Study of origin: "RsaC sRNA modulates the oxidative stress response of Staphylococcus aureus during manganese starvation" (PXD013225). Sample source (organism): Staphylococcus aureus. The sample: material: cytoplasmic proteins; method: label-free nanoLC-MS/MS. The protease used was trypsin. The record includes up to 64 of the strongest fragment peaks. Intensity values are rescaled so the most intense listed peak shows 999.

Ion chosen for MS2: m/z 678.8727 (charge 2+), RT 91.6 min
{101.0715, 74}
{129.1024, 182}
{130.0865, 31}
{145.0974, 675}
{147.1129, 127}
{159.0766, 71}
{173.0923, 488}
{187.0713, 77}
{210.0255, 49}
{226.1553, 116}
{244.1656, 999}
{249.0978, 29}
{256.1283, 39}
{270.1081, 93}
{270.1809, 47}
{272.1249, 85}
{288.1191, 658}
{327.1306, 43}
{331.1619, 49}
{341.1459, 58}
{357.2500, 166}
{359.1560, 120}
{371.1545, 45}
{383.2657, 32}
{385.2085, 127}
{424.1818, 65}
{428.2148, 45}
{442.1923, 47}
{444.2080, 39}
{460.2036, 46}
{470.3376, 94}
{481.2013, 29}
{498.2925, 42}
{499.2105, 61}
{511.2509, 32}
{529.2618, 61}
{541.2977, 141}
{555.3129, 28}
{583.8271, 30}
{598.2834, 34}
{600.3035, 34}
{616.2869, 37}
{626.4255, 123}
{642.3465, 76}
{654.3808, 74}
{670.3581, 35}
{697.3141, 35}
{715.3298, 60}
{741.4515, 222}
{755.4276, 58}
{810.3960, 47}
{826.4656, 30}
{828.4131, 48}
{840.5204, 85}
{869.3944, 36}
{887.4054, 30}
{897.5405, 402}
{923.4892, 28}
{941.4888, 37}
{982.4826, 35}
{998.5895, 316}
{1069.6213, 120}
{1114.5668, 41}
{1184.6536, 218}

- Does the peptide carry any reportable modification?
  Nope.

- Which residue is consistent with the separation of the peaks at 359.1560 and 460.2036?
  It works out to 101.0476, which fits threonine (T) (residue mass 101.0477).

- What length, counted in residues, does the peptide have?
  A total of 14 residues.

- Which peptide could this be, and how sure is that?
  TADATGVDGVIIPK
Chance of being right: 99%
Other candidates: none found

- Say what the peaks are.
  244.1656 y_2 | 145.0974 a_2 | 288.1191 b_3 | 173.0923 b_2 | 897.5405 y_9 | 998.5895 y_10 | 741.4515 y_7 | 1184.6536 y_12 | 129.1024 y_1-H2O | 357.2500 y_3 | 385.2085 int DGVI | 147.1129 y_1 | 626.4255 y_6 | 359.1560 b_4 | 1069.6213 y_11 | 226.1553 y_2-H2O | 470.3376 y_4 | 270.1081 b_3-H2O | 272.1249 int GVD | 840.5204 y_8 | 187.0713 int AD | 159.0766 int TG | 499.2105 b_6-H2O | 341.1459 b_4-H2O | 331.1619 a_4 | 442.1923 b_5-H2O | 270.1809 int GVI | 460.2036 b_5 | 869.3944 b_10-H2O | 670.3581 p-NH3++ | 982.4826 b_11-H2O | 598.2834 b_7-H2O | 383.2657 int GVII | 130.0865 y_1-NH3 | 887.4054 b_10 | 583.8271 y_12-H2O++

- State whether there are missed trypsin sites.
  Count: 0.

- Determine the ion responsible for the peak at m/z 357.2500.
  m/z 357.2500: y_3, the last 3 residues (IPK), charge 1+.

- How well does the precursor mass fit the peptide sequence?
  Calculated m/z: 678.8721; error: +0.9 ppm.

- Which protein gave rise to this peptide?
  Putative TrmH family tRNA/rRNA methyltransferase (SAV0531, Q99W72), residues 115 to 128.